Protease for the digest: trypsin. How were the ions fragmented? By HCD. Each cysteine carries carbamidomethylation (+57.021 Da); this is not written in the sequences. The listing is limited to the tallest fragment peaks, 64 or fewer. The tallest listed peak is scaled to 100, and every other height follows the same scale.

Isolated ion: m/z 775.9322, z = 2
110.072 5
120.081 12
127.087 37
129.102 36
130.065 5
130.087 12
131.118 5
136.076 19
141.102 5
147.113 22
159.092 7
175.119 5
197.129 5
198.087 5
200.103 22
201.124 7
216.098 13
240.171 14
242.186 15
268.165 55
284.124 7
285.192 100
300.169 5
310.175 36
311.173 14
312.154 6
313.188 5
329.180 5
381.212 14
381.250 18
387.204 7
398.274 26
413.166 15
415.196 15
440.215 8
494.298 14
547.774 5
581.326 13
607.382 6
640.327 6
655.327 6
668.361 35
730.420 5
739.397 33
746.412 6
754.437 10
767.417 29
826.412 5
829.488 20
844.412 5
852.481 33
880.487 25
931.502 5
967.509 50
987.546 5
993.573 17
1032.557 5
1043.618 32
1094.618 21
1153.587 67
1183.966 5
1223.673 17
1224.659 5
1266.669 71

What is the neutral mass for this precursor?
The m/z less the proton mass (1.00728), all multiplied by 2, is 1549.850 Da.

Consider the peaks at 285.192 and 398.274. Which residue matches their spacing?
The observed gap, 113.082, agrees with the residue mass of leucine or isoleucine (L/I), 113.084.

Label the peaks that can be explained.
- y1 +K, 147.113
- y2 +Y, 310.175
- y5 +GTL, 581.326
- y6 +S, 668.361
- y7 +A, 739.397
- y8 +L, 852.481
- y9 +D, 967.509
- y10 +W, 1153.587
- y11 +L, 1266.669
- b2 +[Carbamyl]-LK, 285.192
- b3 +L, 398.274
- y1-NH3, 130.087
- b2-NH3, 268.165
- b3-NH3, 381.250
- b11-H2O, 1223.673
- b11-NH3, 1224.659
- a1, 129.102
- parent-NH3++, 767.417
- int. ASG-H2O, 198.087
- int. ASG, 216.098
- int. KL, 242.186
- int. LW, 300.169
- int. LASG, 329.180
- int. LWD, 415.196
- Y immonium, 136.076
- W immonium, 159.092

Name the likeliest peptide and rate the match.
#1 [Carbamyl]-LKLWDLASGTLYK | 99%

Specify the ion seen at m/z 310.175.
Ion: y2. m/z: 310.175. Corresponds to the last 2 residues (YK), charge 1+.

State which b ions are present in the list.
b2 and b3.